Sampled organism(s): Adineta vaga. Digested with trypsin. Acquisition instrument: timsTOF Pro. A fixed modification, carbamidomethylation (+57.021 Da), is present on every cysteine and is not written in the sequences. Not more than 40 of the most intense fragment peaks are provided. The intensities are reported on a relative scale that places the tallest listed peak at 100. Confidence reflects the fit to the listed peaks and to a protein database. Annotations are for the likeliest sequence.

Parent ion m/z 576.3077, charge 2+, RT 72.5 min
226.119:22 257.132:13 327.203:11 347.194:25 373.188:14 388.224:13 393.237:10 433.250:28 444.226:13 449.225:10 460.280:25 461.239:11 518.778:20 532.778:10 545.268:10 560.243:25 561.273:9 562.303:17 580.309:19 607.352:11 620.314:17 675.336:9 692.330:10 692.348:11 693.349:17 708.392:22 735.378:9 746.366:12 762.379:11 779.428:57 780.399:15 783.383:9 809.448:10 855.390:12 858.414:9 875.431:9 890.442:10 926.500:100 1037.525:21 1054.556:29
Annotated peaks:
| m/z | ion |
|---|---|
| 347.19 | y3 |
| 460.28 | y4 |
| 607.35 | y5 |
| 708.39 | y6 |
| 779.43 | y7 |
| 926.50 | y8 |
| 1054.56 | y9 |
| 226.12 | b2 |
| 373.19 | b3 |
| 444.23 | b4 |
| 545.27 | b5 |
| 692.35 | b6 |
| 1037.53 | y9-NH3 |
| 518.78 | y9-H2O 2+ |
| 461.24 | int FLAE |
Best candidate: PQFATFLAEK (very high)
Modified residues: none
Chemical formula: C55H82N12O15
Calculated monoisotopic mass: 1150.6023 Da
Precursor mass error: -1.2 ppm
Measured neutral mass: 1150.601 Da
Cleavage: one end was not made by the enzyme